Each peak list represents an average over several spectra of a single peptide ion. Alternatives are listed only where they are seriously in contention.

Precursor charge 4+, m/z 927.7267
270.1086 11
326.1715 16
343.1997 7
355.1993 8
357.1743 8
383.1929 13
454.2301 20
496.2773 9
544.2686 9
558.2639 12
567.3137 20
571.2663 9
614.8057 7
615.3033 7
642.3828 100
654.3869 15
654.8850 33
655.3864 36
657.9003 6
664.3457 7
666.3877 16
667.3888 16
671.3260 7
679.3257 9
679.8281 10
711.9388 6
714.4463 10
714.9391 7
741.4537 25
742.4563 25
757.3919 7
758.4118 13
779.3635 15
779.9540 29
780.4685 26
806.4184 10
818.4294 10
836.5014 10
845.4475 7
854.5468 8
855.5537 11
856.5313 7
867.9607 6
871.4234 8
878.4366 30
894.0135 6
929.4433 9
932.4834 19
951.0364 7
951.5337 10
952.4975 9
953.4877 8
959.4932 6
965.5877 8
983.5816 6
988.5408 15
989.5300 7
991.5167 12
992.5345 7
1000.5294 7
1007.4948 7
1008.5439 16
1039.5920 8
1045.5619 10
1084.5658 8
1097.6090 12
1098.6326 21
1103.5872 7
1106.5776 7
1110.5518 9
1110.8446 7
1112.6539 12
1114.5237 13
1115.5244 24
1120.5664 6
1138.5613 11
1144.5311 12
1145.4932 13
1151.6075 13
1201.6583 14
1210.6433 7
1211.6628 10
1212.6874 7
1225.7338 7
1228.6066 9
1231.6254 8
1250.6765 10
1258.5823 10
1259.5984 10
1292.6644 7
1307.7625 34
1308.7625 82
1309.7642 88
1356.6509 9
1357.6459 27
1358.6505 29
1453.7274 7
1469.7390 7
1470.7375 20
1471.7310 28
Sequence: DAVGEVVLNN(deam)LYSQTQLQVSFGINMVALHHGQPK 30%; else DAVGEVVLN(deam)NLYSQTQLQVSFGINMVALHHGQPK 25%
Same sequence; the site is what is uncertain.
Assignments (first sequence):
m/z 1231.6254: y(11)
m/z 818.4294: y(15)²⁺
m/z 867.9607: y(16)²⁺ +V
m/z 988.5408: y(18)²⁺ +LQ
m/z 1210.6433: y(22)²⁺
m/z 571.2663: b(6)
m/z 355.1993: y(3)-NH3
m/z 664.3457: y(12)-NH3²⁺
m/z 1201.6583: y(22)-H2O²⁺
m/z 1357.6459: b(13)-H2O
m/z 1358.6505: b(13)-NH3

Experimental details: The sample derives from Escherichia coli. Spectra were acquired by HCD fragmentation.